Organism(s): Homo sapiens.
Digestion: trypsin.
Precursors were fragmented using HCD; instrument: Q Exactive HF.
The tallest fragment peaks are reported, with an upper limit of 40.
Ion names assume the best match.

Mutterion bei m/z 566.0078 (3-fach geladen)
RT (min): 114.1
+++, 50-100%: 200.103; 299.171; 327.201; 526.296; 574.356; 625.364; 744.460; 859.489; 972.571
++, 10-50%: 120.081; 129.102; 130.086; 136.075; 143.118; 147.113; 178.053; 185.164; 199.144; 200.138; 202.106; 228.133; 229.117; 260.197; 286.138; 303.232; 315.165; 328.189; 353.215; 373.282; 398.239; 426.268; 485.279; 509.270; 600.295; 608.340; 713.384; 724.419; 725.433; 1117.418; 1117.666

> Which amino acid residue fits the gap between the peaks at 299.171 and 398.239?
Peak-to-peak difference 99.068; matches valine (V), residue mass 99.068.

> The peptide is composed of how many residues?
Length: 16 residues.

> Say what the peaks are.
147.113 -> y1 +K, 260.197 -> y2 +L, 373.282 -> y3 +I, 574.356 -> y5 +SN, 744.460 -> y7 +GL, 859.489 -> y8 +D, 972.571 -> y9 +L, 200.103 -> b2 +AQ, 299.171 -> b3 +V, 398.239 -> b4 +V, 526.296 -> b5 +Q, 625.364 -> b6 +V, 129.102 -> y1-H2O, 130.086 -> y1-NH3, 509.270 -> b5-NH3, 608.340 -> b6-NH3, 199.144 -> internal VV, 200.138 -> internal QV-CO, 228.133 -> internal QV, 229.117 -> internal LD, 286.138 -> internal LDG, 315.165 -> internal LSN, 327.201 -> internal QVV, 426.268 -> internal VVQV

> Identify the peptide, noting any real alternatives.
AQVVQVVLDGLSNILK - almost certain

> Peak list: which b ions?
b2, b3, b4, b5 and b6.

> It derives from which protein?
Importin subunit alpha-3 (KPNA4, O00629), residues 425 to 440.

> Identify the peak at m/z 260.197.
The ion at m/z 260.197 is y2, corresponding to the last 2 residues (LK), charge 1+.

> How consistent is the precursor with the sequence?
Since the calculated m/z is 566.0050, the error works out to +5.0 ppm.